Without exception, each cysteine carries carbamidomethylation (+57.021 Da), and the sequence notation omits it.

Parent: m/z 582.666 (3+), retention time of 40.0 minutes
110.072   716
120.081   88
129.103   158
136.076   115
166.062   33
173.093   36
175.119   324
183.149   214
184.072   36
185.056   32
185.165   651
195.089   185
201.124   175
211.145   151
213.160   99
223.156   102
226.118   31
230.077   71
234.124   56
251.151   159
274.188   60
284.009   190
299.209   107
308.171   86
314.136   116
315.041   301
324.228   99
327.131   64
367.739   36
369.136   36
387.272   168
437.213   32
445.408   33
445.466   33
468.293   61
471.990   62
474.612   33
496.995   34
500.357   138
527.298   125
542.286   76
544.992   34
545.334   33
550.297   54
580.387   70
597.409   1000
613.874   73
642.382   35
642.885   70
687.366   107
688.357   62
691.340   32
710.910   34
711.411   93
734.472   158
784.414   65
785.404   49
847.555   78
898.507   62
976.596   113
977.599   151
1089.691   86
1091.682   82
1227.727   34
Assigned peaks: y1+ +R at 175.12; y2+ +V at 274.19; y3+ +L at 387.27; y4+ +L at 500.36; y5+ +P at 597.41; y5++ at 299.21; y6+ +H at 734.47; y6++ at 367.74; y7+ +L at 847.56; y8+ +E at 976.60; y10++ +HI at 613.87; y11++ +G at 642.38; y12++ +H at 710.91; y5-NH3+ at 580.39; PI-CO internal at 183.15; LV-CO internal at 185.17; HG internal at 195.09; PI internal at 211.15; LV internal at 213.16; IH-CO internal at 223.16; IH internal at 251.15; IHG internal at 308.17; PLL internal at 324.23; GHIE internal at 437.21; PIHGH internal at 542.29; immonium H at 110.07
Leading candidate: DPIHGHIELHPLLVR
Confidence: 99%
Runners-up: nothing close
Mods: none
Intensity explained: 63%
Bonds covered: 11 of 14
Taxon: Homo sapiens
Observed mass: 1744.976 Da

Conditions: The sample was obtained from Homo sapiens. Spectra were acquired by HCD fragmentation.